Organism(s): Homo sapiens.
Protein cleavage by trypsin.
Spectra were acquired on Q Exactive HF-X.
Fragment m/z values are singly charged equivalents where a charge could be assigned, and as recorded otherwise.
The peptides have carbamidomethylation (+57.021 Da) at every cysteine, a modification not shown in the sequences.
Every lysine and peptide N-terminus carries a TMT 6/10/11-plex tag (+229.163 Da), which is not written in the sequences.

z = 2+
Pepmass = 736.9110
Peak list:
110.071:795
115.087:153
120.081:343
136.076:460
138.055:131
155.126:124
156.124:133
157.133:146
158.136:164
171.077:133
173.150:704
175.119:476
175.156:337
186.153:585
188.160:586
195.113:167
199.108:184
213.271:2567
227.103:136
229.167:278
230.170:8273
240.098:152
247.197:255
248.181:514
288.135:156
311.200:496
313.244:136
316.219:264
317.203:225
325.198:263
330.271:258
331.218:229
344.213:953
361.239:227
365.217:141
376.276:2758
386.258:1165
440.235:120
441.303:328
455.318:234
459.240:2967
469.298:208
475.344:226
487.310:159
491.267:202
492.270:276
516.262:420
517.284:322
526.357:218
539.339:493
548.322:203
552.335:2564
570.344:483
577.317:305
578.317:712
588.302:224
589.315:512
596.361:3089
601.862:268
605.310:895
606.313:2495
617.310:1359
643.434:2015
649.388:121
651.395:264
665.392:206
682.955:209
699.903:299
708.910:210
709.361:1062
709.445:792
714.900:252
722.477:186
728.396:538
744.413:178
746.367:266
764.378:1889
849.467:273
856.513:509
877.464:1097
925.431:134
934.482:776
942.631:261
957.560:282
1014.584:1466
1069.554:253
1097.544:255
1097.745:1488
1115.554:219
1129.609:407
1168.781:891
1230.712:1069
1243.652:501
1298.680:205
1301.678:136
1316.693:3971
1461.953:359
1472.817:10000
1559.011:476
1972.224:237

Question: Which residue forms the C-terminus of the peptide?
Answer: Lysine [K].

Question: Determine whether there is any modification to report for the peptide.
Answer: None to report.

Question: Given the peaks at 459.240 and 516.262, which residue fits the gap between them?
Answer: The match is glycine (G): gap 57.022, residue mass 57.021.

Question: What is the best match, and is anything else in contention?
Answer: NDGTFIGYK
Certainty: 99%
Other possibilities: nothing close

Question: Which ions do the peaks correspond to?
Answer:
- y1, 376.276
- y2, 539.339
- y3, 596.361
- y4, 709.445
- y5, 856.513
- y6, 957.560
- y7, 1014.584
- y8, 1129.609
- b1, 344.213
- b2, 459.240
- b3, 516.262
- b4, 617.310
- b5, 764.378
- b6, 877.464
- b7, 934.482
- b8, 1097.544
- b5-H2O, 746.367
- a1, 316.219
- a4, 589.315
- a6, 849.467
- a8, 1069.554
- p-NH3++, 728.396
- p, 1472.817
- immonium F, 120.081
- immonium Y, 136.076
- intact tag, 230.170

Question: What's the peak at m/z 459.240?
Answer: m/z 459.240 = b2; the first 2 residues (ND), charge 1+.